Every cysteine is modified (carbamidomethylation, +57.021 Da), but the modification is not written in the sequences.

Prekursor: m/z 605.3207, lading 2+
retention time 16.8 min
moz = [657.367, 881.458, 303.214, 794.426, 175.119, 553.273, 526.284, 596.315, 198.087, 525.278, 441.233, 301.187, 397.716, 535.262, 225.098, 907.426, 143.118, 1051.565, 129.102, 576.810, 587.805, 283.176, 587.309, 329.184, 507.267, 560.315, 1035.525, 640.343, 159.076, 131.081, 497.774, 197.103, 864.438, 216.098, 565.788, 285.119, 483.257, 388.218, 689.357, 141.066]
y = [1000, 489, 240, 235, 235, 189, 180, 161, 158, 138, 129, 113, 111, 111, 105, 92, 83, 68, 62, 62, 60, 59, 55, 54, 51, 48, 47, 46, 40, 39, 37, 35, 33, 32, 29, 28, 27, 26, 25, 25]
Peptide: GTGISHPQEKR
ID confidence: near certain
Lower-ranked matches: n/a
Mods: none | Elemental formula: C50H84N18O17 | Stretches of unproven order: Q8-E9
Identified fragments: 131.081 a2; 141.066 b2-H2O; 159.076 b2; 175.119 y1; 197.103 SH-CO internal; 198.087 b3-H2O; 216.098 b3; 225.098 SH internal; 301.187 a4; 303.214 y2; 329.184 b4; 397.716 y6²⁺; 441.233 y7²⁺; 483.257 PQEK internal; 497.774 y8²⁺; 525.278 a6; 526.284 y9²⁺; 535.262 b6-H2O; 553.273 b6; 560.315 y4; 576.810 y10²⁺; 596.315 prec-H2O²⁺; 640.343 y5-NH3; 657.367 y5; 794.426 y6; 864.438 y7-NH3; 881.458 y7; 907.426 b9; 1035.525 b10; 1051.565 y9

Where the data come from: The analysed material came from Dicentrarchus labrax. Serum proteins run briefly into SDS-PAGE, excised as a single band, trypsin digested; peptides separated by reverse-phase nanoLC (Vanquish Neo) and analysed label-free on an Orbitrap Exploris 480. Conditions of this sample: material: blood serum. The protein sample was treated with trypsin for digestion. The spectra were recorded on Orbitrap Exploris 480.